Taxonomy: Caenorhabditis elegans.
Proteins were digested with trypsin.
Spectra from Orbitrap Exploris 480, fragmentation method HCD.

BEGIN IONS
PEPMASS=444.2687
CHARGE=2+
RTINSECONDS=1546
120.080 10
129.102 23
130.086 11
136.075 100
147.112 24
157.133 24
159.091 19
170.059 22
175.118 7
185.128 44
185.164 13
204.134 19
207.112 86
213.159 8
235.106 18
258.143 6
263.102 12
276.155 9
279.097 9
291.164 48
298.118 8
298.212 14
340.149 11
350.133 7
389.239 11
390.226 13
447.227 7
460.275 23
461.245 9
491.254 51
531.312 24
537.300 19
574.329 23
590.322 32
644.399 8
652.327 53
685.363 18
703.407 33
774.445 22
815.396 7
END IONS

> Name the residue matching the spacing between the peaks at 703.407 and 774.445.
Taking the difference yields 71.038, in agreement with alanine (A), residue mass 71.037.

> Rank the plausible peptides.
IAIVTGASR
P(correct): 0.99

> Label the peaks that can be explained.
157.133 → a(2)
175.118 → y(1)
185.128 → b(2)
258.143 → VTG internal
298.212 → b(3)
491.254 → y(5)
590.322 → y(6)
703.407 → y(7)
774.445 → y(8)